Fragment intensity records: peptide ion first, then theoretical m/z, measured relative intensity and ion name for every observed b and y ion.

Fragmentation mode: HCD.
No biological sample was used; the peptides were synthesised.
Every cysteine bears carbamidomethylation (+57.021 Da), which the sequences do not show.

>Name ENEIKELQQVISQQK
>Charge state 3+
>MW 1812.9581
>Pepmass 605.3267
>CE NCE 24
{147.113, 3}(y1) {244.093, 7}(b2) {275.171, 4}(y2) {302.177, 9}(y5 2+) {351.711, 4}(y6 2+)
{373.135, 6}(b3) {403.230, 4}(y3) {415.740, 5}(y7 2+) {428.724, 2}(b7 2+) {479.769, 4}(y8 2+)
{486.219, 3}(b4) {490.262, 48}(y4) {492.753, 5}(b8 2+) {536.311, 1}(y9 2+) {556.783, 16}(b9 2+)
{600.833, 1}(y10 2+) {603.346, 100}(y5) {606.317, 8}(b10 2+) {662.859, 1}(b11 2+) {664.880, 19}(y11 2+)
{702.414, 44}(y6) {706.375, 1}(b12 2+) {721.422, 17}(y12 2+) {743.357, 1}(b6) {785.944, 20}(y13 2+)
{830.473, 30}(y7) {834.434, 1}(b14 2+) {842.965, 4}(y14 2+) {856.441, 4}(b7) {958.532, 2}(y8)
{984.500, 6}(b8) {1112.558, 4}(b9) {1200.658, 1}(y10) {1211.627, 2}(b10)

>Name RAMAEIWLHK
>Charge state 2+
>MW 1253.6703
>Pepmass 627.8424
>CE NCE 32
{147.113, 13}(y1) {228.146, 1}(b2) {284.172, 51}(y2) {359.186, 1}(b3) {397.256, 10}(y3)
{429.718, 5}(b7 2+) {430.223, 3}(b4) {486.260, 2}(b8 2+) {554.790, 20}(b9 2+) {559.266, 13}(b5)
{583.335, 6}(y4) {672.350, 28}(b6) {696.419, 2}(y5) {858.429, 45}(b7) {971.513, 100}(b8)
{1027.539, 1}(y8) {1098.576, 2}(y9) {1108.572, 11}(b9)

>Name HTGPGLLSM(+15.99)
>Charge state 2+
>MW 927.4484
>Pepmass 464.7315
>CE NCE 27
{166.053, 63}(y1) {239.114, 8}(b2) {253.085, 100}(y2) {282.150, 1}(b6 2+) {296.135, 3}(b3)
{338.692, 2}(b7 2+) {366.169, 14}(y3) {382.208, 4}(b8 2+) {450.210, 5}(b5) {563.294, 39}(b6)
{633.328, 1}(y6) {676.378, 60}(b7) {690.349, 1}(y7) {763.410, 22}(b8)

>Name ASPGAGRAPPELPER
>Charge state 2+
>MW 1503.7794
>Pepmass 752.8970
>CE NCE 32
{159.076, 3}(b2) {175.119, 75}(y1) {384.188, 44}(b5) {401.214, 17}(y3) {514.298, 100}(y4)
{596.825, 5}(y11 2+) {597.310, 21}(b7) {665.841, 54}(b14 2+) {668.347, 21}(b8) {673.862, 26}(y13 2+)
{740.394, 7}(y6) {837.446, 54}(y7) {908.484, 30}(y8) {1104.580, 34}(b12) {1330.675, 28}(b14)

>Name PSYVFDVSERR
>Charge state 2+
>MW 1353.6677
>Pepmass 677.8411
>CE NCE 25
{175.119, 33}(y1) {185.092, 9}(b2) {323.685, 7}(y5 2+) {331.220, 55}(y2) {348.155, 23}(b3)
{447.224, 20}(b4) {454.733, 3}(y7 2+) {460.263, 2}(y3) {504.267, 5}(y8 2+) {547.295, 5}(y4)
{585.799, 14}(y9 2+) {594.292, 7}(b5) {629.315, 12}(y10 2+) {646.363, 100}(y5) {709.319, 82}(b6)
{761.390, 9}(y6) {808.388, 5}(b7) {895.420, 2}(b8) {908.458, 14}(y7) {1007.527, 2}(y8)
{1024.462, 9}(b9) {1170.590, 1}(y9) {1180.563, 18}(b10)

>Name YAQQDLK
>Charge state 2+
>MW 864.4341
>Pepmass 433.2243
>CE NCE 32
{147.113, 41}(y1) {235.108, 36}(b2) {260.197, 39}(y2) {363.166, 7}(b3) {375.224, 29}(y3)
{503.282, 20}(y4) {631.341, 37}(y5) {702.378, 100}(y6)

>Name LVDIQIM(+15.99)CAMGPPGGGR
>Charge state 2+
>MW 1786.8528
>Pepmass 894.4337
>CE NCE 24
{213.160, 13}(b2) {328.187, 37}(b3) {441.271, 14}(b4) {540.289, 100}(y6) {569.329, 26}(b5)
{597.310, 96}(y7) {674.302, 13}(y13 2+) {682.413, 11}(b6) {728.351, 33}(y8) {730.844, 12}(y14 2+)
{799.388, 14}(y9) {959.419, 41}(y10) {1060.517, 11}(b9) {1106.454, 56}(y11) {1191.557, 28}(b10)
{1219.538, 34}(y12) {1248.578, 43}(b11) {1347.597, 44}(y13)

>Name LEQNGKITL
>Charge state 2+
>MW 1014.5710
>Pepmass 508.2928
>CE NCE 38
{132.102, 80}(y1) {233.150, 100}(y2) {243.134, 97}(b2) {346.234, 6}(y3) {371.193, 14}(b3)
{387.229, 4}(y7 2+) {442.745, 6}(b8 2+) {451.751, 4}(y8 2+) {474.329, 16}(y4) {485.235, 7}(b4)
{531.350, 38}(y5) {542.257, 10}(b5) {645.393, 26}(y6) {670.352, 28}(b6) {773.452, 31}(y7)
{783.436, 16}(b7) {884.484, 11}(b8) {902.494, 11}(y8)

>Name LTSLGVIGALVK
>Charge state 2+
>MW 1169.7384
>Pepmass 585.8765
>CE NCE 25
{147.113, 6}(y1) {215.139, 49}(b2) {246.181, 4}(y2) {302.171, 10}(b3) {359.265, 3}(y3)
{378.753, 1}(y8 2+) {415.255, 6}(b4) {430.302, 4}(y4) {435.295, 2}(y9 2+) {472.277, 4}(b5)
{478.811, 6}(y10 2+) {487.324, 24}(y5) {529.334, 5}(y11 2+) {571.345, 7}(b6) {600.408, 40}(y6)
{684.429, 3}(b7) {699.476, 17}(y7) {741.451, 1}(b8) {756.498, 100}(y8) {812.488, 2}(b9)
{869.582, 19}(y9) {925.572, 1}(b10) {956.614, 85}(y10) {1024.640, 1}(b11) {1057.662, 13}(y11)

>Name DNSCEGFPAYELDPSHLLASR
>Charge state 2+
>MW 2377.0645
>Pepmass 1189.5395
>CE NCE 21
{175.119, 20}(y1) {262.151, 11}(y2) {333.188, 15}(y3) {446.272, 11}(y4) {559.356, 9}(y5)
{784.907, 14}(y14 2+) {810.272, 39}(b7) {880.500, 100}(y8) {886.952, 10}(y16 2+) {978.362, 8}(b9)
{995.527, 21}(y9) {1031.489, 15}(y18 2+) {1102.484, 8}(b20 2+) {1132.026, 50}(y20 2+) {1141.426, 7}(b10)
{1237.654, 16}(y11) {1400.717, 9}(y12) {1568.807, 86}(y14)